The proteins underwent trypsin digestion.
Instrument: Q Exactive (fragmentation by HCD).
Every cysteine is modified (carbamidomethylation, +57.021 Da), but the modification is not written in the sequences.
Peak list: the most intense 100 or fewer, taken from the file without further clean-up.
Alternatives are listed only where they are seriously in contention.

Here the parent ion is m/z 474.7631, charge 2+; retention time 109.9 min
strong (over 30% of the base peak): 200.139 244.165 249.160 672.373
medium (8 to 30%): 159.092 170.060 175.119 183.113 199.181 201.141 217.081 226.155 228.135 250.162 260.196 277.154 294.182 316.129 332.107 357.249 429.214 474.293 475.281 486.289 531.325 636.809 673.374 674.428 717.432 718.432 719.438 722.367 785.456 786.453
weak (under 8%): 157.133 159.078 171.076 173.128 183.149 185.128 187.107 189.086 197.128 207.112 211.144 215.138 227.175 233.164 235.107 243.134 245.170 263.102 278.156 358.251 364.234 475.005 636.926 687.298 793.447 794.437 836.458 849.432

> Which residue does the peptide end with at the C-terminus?
K = lysine.

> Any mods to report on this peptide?
Nope.

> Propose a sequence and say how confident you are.
YIWELPK
Certainty: 99%

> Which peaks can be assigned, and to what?
244.17 y2
357.25 y3
486.29 y4
672.37 y5
785.46 y6
277.15 b2
226.16 y2-H2O
249.16 a2
183.15 int. LP-CO
211.14 int. LP
215.14 int. EL-CO
243.13 int. EL
316.13 int. WE
429.21 int. IWE
159.09 imm W
245.17 y2 iso1
250.16 a2 iso1
358.25 y3 iso1
673.37 y5 iso1
786.45 y6 iso1

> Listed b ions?
b2.

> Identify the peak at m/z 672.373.
It is y5 at m/z 672.373: the last 5 residues (WELPK), charge 1+.

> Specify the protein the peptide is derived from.
tRNA-splicing ligase RtcB (rtcB, O66450), residues 13 to 19.

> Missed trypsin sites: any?
None present.